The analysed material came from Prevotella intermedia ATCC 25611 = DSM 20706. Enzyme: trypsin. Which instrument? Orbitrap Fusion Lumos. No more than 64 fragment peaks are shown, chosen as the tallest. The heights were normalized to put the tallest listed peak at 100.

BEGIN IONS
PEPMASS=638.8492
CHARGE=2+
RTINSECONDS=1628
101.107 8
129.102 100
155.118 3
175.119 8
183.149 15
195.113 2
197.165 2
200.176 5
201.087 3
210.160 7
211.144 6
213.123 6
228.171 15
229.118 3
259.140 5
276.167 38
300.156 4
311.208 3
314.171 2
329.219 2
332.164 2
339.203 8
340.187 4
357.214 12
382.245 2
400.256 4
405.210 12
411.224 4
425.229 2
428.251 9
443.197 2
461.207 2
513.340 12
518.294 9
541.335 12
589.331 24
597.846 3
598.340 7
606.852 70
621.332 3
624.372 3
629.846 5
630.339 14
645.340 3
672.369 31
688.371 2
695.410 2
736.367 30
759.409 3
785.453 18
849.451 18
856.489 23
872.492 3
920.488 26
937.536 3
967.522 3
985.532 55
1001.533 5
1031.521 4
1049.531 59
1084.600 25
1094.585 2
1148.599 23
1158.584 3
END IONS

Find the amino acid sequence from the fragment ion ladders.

The precursor sits at m/z 638.8492 with charge 2+, so the neutral mass is 1275.684 Da.

The y-ion series, read from the C-terminus, with a start of 19.018 (water plus a proton):
y1 175.119: +156.101 = R
y2 276.167: +101.048 = T
y3 405.210: +129.043 = E
y4 518.294: +113.084 = L/I
y5 589.331: +71.037 = A
y6 736.367: +147.036 = M(+15.99)
y7 849.451: +113.084 = L/I
y8 920.488: +71.037 = A
y9 1049.531: +129.043 = E
y10 1148.599: +99.068 = V
From the final y ion to the whole peptide (MH+): 128.09 = K

b ladder, starting at 1.007 for a proton, read from the N-terminus:
b2 228.171: +227.164 = a mass that would fit K + V
b3 357.214: +129.043 = E
b4 428.251: +71.037 = A
b5 541.335: +113.084 = L/I
b6 688.371: +147.036 = M(+15.99)
b7 759.409: +71.038 = A
b8 872.492: +113.083 = L/I
b9 1001.533: +129.041 = E
From the last b ion to the whole peptide (MH+, less water): 257.15 = a mass that would fit E + K, or R + T

Record: peptide KVEAIM[Oxidation]AIETR, matched; mass 1275.686 Da, calculated. Caveat: nothing in these steps tells L from I.

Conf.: 99%
Peak labels:
ion	m/z
a1	101.107
y1	175.119
a2	200.176
internal EA	201.087
b2-18	210.160
b2-17	211.144
b2	228.171
internal VE	229.118
y2-17	259.140
y2	276.167
internal VEA	300.156
internal EAI	314.171
a3	329.219
internal AIM[Oxidation]	332.164
b3-18	339.203
b3-17	340.187
b3	357.214
a4	400.256
y3	405.210
b4-17	411.224
y7(2+)	425.229
b4	428.251
internal EAIM[Oxidation]	461.207
a5	513.340
y4	518.294
b5	541.335
y5	589.331
precursor-64(2+)	606.852
b6-64	624.372
precursor-18(2+)	629.846
precursor-17(2+)	630.339
y6-64	672.369
b6	688.371
b7-64	695.410
y6	736.367
b7	759.409
y7-64	785.453
y7	849.451
y8-64	856.489
b8	872.492
y8	920.488
b9-64	937.536
y9-64	985.532
b9	1001.533
y9-18	1031.521
y9	1049.531
y10-64	1084.600
y10	1148.599